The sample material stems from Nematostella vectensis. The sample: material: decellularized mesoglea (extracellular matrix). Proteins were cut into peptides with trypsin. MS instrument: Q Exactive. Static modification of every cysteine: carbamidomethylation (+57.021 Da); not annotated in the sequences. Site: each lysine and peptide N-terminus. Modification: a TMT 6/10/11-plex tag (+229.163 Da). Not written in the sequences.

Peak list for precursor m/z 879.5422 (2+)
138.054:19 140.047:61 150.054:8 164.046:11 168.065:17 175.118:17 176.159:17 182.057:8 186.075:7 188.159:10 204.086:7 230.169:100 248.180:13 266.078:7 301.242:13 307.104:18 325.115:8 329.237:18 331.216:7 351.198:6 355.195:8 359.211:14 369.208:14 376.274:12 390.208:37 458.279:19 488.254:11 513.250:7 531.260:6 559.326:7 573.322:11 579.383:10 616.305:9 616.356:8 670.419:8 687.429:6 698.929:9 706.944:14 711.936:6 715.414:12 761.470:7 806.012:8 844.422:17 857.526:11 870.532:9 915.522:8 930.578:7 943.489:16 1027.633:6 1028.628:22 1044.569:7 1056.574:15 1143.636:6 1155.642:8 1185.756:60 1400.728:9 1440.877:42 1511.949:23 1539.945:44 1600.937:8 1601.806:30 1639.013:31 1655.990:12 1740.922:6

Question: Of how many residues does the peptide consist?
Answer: Residue count: 13.

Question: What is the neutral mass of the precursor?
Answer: It is 1757.070 Da, since (m/z − 1.00728) × 2 gives that value.

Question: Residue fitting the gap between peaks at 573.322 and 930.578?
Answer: The spacing comes out at 357.256. That corresponds to lysine (K) with a TMT 6/10/11-plex tag, residue mass 357.258.

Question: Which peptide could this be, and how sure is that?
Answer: VETGVLKPGTVVT
Confidence: confident

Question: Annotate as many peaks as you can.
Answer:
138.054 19 ?
140.047 61 ?
150.054 8 ?
164.046 11 ?
168.065 17 ?
175.118 17 ?
176.159 17 ?
182.057 8 ?
186.075 7 ?
188.159 10 ?
204.086 7 ?
230.169 100 tag ion
248.180 13 ?
266.078 7 ?
301.242 13 a1
307.104 18 ?
325.115 8 ?
329.237 18 b1
331.216 7 ?
351.198 6 ?
355.195 8 internal PGTV
359.211 14 ?
369.208 14 ?
376.274 12 ?
390.208 37 ?
458.279 19 b2
488.254 11 ?
513.250 7 ?
531.260 6 ?
559.326 7 b3
573.322 11 y6
579.383 10 ?
616.305 9 ?
616.356 8 ?
670.419 8 b9++
687.429 6 ?
698.929 9 ?
706.944 14 ?
711.936 6 b10-H2O++
715.414 12 b5
761.470 7 b11-H2O++
806.012 8 ?
844.422 17 ?
857.526 11 ?
870.532 9 precursor-H2O++
915.522 8 ?
930.578 7 y7
943.489 16 ?
1027.633 6 ?
1028.628 22 ?
1044.569 7 ?
1056.574 15 ?
1143.636 6 ?
1155.642 8 ?
1185.756 60 b7
1400.728 9 ?
1440.877 42 b10
1511.949 23 a11
1539.945 44 b11
1600.937 8 ?
1601.806 30 ?
1639.013 31 b12
1655.990 12 ?
1740.922 6 ?